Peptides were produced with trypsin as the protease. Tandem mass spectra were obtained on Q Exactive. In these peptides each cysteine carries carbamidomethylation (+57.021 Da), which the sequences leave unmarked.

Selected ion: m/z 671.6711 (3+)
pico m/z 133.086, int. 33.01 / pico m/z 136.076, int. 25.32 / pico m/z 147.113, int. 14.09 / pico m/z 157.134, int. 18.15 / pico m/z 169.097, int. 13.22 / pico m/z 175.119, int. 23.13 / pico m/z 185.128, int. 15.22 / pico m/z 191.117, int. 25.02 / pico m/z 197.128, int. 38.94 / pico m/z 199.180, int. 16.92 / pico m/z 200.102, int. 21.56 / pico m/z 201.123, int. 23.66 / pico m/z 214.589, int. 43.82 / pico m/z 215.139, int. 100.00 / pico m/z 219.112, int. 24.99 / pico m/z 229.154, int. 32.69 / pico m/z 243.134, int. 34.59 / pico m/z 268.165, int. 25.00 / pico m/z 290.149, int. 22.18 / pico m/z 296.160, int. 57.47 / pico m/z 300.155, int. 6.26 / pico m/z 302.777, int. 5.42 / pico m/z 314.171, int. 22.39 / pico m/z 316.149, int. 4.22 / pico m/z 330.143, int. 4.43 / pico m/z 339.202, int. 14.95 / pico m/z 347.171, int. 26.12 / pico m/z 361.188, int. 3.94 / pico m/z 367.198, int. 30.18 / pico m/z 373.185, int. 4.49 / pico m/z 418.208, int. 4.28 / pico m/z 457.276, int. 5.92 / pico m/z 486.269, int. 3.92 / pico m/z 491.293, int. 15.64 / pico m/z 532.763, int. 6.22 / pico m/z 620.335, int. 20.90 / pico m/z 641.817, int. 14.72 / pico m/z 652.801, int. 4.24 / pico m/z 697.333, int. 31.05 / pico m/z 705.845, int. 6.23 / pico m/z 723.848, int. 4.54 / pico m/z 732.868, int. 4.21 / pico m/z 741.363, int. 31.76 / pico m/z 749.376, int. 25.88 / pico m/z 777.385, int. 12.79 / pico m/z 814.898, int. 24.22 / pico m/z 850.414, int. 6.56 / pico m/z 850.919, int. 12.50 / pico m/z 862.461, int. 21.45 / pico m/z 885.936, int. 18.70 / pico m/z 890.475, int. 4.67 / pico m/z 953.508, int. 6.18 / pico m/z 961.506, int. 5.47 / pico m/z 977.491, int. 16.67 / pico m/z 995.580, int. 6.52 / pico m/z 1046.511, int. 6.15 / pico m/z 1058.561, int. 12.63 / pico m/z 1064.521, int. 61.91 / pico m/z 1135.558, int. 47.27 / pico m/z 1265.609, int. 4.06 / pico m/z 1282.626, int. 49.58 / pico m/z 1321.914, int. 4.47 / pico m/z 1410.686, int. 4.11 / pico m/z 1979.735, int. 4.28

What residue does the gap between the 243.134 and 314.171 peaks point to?
The gap comes to 71.037. The residue that fits is alanine (A), residue mass 71.037.

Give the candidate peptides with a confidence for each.
ELAAFAQFASDLEESTRK [very high, 99%]

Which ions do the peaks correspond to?
y1	147.113
internal LA-CO	157.134
internal LA	185.128
internal AF-CO	191.117
internal AQ	200.102
a2	215.139
internal AF	219.112
b2	243.134
internal AAF	290.149
b3-H2O	296.160
b3	314.171
internal SDL	316.149
internal FAQ	347.171
internal AAFA	361.188
b4-H2O	367.198
internal AFAQ	418.208
y4	491.293
y9(2+)	532.763
y5	620.335
y11(2+)	641.817
y12-NH3(2+)	697.333
y12(2+)	705.845
y13(2+)	741.363
y6	749.376
y14(2+)	814.898
y15(2+)	850.414
y15(2+) isotope	850.919
y7	862.461
y16(2+)	885.936
y8	977.491
y9-H2O	1046.511
y9	1064.521
y10	1135.558
y11-NH3	1265.609
y11	1282.626
y12	1410.686

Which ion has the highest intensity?
m/z: 215.139 | Ion: a2 | Description: the first 2 residues (EL), charge 1+, minus CO

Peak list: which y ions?
y1, y4, y5, y6, y7, y8, y9, y10, y11, y12, y13, y14, y15 and y16.

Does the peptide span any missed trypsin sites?
Yes: after R17 (1 in all).

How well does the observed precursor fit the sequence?
Calc. m/z 671.6690, error +3.2 ppm.